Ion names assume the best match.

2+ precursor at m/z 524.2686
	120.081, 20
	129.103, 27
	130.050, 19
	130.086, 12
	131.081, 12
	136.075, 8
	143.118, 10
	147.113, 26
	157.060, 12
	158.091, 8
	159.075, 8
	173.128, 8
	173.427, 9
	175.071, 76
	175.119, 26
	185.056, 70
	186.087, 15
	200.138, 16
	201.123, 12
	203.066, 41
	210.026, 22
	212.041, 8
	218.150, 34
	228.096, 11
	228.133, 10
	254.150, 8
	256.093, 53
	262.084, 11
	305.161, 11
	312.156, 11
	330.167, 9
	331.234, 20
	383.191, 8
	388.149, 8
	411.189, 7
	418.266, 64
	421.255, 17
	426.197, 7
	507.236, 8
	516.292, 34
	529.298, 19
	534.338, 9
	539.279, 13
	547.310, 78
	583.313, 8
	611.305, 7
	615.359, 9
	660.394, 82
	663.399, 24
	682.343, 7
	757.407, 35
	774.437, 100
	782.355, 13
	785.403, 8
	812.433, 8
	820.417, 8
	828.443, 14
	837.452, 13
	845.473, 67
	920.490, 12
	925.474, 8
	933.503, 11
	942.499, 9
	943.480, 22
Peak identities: y1 +K (147.113) | y2 +A (218.150) | y3 +L (331.234) | y4 +S (418.266) | y5 +E (547.310) | y6 +L (660.394) | y7 +N (774.437) | y8 +A (845.473) | b2 +DS (203.066) | b4 +AN (388.149) | y1-H2O (129.103) | y1-NH3 (130.086) | y2-H2O (200.138) | y2-NH3 (201.123) | y5-H2O (529.298) | y7-NH3 (757.407) | y8-NH3 (828.443) | b2-H2O (185.056) | b3-H2O (256.093) | a2 (175.071) | internal SA-CO (131.081) | internal AN-CO (158.091) | internal SA (159.075) | internal AN (186.087) | internal NL (228.133) | internal LES-H2O (312.156) | internal LES (330.167)
Likeliest peptide: DSANLESLAK
Probability: 99%
Elemental formula: C43H74N12O18
Mass error: -1.7 ppm
From protein: Dual specificity protein phosphatase 9 (DUSP9, Q99956)
Position in protein: 218-227
Taxon: Homo sapiens
Precursor neutral mass: 1046.523 Da

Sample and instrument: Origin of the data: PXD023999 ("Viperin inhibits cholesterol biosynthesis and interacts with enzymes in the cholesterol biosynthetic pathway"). Organism of origin: Homo sapiens. Conditions of this sample: strain: HEK293T; material: cells; genotype: 3x-FLAG empty vector; treatment: anti-FLAG pull-down; extract: anti-FLAG immunoprecipitation. Peptides were generated by digestion with trypsin. The fragmentation method was HCD, and the measurements were made on Orbitrap Fusion.